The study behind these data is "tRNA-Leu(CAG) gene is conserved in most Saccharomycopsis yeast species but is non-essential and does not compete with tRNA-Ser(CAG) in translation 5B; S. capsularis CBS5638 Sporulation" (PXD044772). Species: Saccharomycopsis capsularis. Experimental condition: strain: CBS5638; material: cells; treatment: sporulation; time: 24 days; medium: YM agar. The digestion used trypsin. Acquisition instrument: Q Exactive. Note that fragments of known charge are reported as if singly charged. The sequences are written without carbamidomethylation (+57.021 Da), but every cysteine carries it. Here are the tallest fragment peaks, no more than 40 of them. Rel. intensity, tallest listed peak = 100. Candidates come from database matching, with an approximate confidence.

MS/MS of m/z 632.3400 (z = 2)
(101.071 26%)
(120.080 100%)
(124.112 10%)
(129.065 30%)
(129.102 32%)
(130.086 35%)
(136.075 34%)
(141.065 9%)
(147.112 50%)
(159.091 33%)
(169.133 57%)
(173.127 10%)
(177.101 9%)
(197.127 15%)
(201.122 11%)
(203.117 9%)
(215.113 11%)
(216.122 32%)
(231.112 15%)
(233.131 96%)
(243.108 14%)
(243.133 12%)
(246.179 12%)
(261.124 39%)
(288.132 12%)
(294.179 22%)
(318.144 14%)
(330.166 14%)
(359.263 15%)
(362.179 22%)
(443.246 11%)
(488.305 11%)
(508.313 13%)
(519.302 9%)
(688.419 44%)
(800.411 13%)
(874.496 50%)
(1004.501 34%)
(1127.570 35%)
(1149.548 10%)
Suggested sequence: GAGGFWSIELVK
How sure: confident
Not ruled out: none in contention
Modifications: none; Formula: C60H90N14O16; Theoretical neutral mass: 1262.6659 Da; Precursor mass error: -0.4 ppm; Matched intensity: 50%; Bond coverage: 8 of 11; Protein match: Aminotransferase (DASC09_048640, A0AAV5QS25); Residues the ladder does not order: G1-A2, S7-I8
Fragment matches: 101.071 a2, 120.080 immonium F, 129.065 b2, 129.102 y1-H2O, 130.086 y1-NH3, 147.112 y1, 159.091 immonium W, 173.127 int. SI-CO, 201.122 int. SI, 215.113 a4, 243.108 b4, 243.133 int. IE, 246.179 y2, 330.166 int. SIE, 359.263 y3, 443.246 int. SIEL, 488.305 y4, 688.419 y6, 874.496 y7